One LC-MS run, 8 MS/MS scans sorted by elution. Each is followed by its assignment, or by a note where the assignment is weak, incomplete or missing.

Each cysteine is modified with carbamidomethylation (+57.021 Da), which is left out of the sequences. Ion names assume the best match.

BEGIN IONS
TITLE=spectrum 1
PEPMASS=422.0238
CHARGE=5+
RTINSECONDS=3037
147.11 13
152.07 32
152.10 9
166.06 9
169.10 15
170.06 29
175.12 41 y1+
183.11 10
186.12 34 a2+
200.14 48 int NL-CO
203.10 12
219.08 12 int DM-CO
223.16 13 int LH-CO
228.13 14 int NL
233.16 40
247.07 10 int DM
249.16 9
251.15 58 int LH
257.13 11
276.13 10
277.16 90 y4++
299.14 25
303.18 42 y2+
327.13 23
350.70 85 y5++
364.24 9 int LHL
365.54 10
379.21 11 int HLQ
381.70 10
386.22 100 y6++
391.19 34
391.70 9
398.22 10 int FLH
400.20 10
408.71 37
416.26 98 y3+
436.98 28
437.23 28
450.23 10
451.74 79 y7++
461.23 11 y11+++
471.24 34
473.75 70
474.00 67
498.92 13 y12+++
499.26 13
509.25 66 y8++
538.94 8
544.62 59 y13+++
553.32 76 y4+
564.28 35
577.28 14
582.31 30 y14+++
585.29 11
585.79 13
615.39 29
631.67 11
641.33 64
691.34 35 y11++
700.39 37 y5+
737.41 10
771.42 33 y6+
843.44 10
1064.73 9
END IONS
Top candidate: NVFLHLHNLDMAFHLQR isolated at M+1
Chance of being right: 0.98
Matched intensity: 58%; Protein: Iron-sulfur clusters transporter ABCB7, mitochondrial (PSYICH_LOCUS5968, A0A9P0GD16)

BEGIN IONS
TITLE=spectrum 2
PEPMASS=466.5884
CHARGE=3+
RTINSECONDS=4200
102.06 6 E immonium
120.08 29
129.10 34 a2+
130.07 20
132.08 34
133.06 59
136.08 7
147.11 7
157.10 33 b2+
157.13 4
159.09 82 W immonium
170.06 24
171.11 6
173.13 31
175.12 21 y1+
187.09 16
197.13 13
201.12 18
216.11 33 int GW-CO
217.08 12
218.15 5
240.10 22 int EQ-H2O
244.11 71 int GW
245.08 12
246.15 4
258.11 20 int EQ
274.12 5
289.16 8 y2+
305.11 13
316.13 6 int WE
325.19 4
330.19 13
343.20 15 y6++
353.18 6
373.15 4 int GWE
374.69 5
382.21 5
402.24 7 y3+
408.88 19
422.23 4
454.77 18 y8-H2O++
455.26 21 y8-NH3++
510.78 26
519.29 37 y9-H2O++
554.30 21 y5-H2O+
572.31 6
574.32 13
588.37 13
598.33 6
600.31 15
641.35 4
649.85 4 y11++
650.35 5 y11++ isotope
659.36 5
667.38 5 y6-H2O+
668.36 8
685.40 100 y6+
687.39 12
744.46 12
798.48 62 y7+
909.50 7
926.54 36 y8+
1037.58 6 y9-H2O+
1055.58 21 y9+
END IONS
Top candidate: VGWEQLLTS[Dehydrated]INR
Chance of being right: 0.55
Next best: VGWEQLLT[Dehydrated]SINR (prob. 0.35)
Protein: Alpha-actinin, sarcomeric (PSYICH_LOCUS5733, A0A9P0CRR4)

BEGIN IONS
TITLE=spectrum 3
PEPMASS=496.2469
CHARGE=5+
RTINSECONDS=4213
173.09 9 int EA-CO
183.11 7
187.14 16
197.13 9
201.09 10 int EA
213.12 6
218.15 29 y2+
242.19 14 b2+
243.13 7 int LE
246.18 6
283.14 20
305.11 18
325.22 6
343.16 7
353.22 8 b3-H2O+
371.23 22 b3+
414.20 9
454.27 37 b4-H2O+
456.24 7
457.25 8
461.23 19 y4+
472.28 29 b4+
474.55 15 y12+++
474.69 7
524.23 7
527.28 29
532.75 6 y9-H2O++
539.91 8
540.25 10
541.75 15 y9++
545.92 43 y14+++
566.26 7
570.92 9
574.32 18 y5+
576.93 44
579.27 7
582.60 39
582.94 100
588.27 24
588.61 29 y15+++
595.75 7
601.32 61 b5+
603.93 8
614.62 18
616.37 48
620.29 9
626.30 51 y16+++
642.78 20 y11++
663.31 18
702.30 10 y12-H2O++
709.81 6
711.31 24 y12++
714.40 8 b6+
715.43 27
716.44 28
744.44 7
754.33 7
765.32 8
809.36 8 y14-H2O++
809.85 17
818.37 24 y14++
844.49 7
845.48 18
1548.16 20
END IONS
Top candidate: KLETELQTLHSDLDELLNEAK and a calcium ion in place of two protons (+37.947 Da), position not fixed by the fragments
Chance of being right: 0.90
Protein: Myosin heavy chain, muscle (PSYICH_LOCUS1747, A0A9P0CBR1)

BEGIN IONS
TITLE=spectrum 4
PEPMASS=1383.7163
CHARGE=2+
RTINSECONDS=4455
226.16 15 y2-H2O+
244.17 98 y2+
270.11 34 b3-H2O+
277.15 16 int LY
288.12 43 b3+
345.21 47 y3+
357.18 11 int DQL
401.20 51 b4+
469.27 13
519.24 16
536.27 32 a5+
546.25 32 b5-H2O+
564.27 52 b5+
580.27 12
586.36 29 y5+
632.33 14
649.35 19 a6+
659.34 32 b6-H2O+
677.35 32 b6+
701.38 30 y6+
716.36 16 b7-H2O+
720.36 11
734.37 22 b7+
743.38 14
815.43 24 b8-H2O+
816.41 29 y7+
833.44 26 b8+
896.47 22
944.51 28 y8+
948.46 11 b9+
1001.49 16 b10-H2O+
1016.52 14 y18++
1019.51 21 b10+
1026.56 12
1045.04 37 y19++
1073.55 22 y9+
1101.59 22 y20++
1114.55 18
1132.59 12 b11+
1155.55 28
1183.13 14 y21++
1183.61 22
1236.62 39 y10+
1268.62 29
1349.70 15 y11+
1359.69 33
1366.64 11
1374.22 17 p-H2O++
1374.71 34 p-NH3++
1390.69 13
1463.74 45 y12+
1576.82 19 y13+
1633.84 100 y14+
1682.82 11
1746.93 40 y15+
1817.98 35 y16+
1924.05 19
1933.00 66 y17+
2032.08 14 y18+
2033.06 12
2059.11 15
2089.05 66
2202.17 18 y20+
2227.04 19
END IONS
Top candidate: GTELYLGVDALGLNIYEKDDQLTPK isolated at M+1
Chance of being right: 0.99
Matched intensity: 76%; Protein: Moesin/ezrin/radixin homolog 1 (PSYICH_LOCUS7310, A0A9P0GAJ8)

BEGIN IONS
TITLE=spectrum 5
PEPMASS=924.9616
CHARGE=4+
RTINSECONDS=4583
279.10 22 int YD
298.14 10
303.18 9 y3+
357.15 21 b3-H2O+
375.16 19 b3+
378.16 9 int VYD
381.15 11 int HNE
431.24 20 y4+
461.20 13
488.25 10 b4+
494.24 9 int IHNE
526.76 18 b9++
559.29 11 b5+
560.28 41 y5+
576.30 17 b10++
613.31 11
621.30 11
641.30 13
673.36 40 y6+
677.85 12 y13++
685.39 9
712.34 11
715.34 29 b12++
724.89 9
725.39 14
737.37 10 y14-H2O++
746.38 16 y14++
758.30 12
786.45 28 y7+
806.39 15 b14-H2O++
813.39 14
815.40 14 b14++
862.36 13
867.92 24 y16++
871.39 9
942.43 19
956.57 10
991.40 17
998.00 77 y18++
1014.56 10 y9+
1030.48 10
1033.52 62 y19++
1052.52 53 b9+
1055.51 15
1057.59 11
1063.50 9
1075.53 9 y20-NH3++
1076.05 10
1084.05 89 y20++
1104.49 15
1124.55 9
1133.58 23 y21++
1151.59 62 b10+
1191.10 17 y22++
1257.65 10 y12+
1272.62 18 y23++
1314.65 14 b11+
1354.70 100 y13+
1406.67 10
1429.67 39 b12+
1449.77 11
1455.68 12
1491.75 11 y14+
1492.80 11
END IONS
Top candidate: STWIAIHNEVYDVTAFLNEHPGGEEVLLEQAGR isolated at M+2
Chance of being right: 0.99
Matched intensity: 76%; Protein: Cytochrome b5 (PSYICH_LOCUS10406, A0A9P0D181)

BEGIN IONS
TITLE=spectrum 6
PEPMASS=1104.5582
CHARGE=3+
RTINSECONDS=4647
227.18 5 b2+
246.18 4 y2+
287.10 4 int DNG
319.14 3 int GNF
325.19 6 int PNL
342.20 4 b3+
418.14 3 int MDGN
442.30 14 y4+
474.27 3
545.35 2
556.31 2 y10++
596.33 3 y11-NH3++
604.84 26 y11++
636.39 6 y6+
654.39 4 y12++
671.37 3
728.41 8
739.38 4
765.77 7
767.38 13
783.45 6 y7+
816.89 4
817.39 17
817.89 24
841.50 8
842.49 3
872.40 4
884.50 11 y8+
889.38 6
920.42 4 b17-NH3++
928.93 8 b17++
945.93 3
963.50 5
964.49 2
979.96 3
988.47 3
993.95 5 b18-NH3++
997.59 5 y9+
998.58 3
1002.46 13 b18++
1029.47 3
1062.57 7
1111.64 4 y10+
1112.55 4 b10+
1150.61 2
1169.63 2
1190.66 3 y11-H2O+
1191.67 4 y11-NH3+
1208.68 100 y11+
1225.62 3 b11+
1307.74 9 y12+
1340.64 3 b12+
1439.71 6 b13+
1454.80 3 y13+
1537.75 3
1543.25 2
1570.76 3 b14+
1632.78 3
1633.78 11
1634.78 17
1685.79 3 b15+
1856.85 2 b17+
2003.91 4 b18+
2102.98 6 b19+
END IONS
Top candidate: LLDNGADYLHLDVMDGNFVPNLTFGHPVVK isolated at M+1
Chance of being right: 0.99
Matched intensity: 63%; Protein: Ribulose-phosphate 3-epimerase (PSYICH_LOCUS12911, A0A9P0D7Z8)

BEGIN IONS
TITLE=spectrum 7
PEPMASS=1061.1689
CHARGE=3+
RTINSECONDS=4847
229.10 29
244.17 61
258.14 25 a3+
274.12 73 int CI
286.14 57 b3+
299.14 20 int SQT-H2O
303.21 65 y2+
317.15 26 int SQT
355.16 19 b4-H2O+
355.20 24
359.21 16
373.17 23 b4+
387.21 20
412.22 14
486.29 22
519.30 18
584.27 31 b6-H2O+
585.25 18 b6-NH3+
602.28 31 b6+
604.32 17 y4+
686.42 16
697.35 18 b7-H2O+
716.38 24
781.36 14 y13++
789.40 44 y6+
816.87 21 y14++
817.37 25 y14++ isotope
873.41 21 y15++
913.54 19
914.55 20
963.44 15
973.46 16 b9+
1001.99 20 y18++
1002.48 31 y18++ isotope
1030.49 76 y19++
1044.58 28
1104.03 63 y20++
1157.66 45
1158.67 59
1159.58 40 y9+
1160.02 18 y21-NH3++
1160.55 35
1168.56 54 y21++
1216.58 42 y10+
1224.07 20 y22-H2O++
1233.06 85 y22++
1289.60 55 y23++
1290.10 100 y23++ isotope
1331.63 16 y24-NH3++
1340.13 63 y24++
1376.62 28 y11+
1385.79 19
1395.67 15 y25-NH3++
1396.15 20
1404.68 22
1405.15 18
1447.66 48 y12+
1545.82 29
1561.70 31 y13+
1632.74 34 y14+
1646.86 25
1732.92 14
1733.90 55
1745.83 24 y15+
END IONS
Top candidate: DGISQTLEEFGGTVLANACGPCIGQWDRK isolated at M+2
Chance of being right: 0.99
Matched intensity: 68%; Protein: Aconitate hydratase, mitochondrial (PSYICH_LOCUS15597, A0A9P0GMS2)

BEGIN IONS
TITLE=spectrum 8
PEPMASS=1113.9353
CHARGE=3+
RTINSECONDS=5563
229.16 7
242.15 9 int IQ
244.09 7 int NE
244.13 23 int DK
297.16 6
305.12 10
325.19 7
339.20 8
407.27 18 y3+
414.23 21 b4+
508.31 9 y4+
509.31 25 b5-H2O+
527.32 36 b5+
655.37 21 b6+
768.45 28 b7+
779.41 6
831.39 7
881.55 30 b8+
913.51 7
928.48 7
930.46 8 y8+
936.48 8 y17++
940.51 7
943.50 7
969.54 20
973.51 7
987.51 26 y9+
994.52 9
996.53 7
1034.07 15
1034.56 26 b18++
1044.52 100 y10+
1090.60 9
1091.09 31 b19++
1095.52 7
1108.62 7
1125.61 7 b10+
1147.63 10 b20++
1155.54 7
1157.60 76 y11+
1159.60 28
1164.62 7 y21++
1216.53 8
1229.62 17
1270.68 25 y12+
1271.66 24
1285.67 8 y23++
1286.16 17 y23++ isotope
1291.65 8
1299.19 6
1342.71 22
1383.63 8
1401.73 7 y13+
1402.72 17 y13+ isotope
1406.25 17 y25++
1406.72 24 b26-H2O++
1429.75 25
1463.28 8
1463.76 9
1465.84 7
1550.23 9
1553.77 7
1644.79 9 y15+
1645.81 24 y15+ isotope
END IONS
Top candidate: VADKIQLIEN[Deamidated]LLDKVNEMIIGGGMAYTFLK isolated at M+2
Chance of being right: 0.60
Next best: VADKIQLIENLLDKVN[Deamidated]EMIIGGGMAYTFLK isolated at M+2 (prob. 0.25)

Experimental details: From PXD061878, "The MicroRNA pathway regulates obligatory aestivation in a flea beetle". The sample under study is from Psylliodes chrysocephalus. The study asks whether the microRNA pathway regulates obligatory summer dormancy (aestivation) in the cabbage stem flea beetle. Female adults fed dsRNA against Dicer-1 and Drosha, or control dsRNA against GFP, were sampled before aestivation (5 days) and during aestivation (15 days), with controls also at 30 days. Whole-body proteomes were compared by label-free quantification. The sample: material: whole body, adult females (pool of 4). Proteolysis was carried out with trypsin. Fragment spectra were generated by HCD and measured on Q Exactive.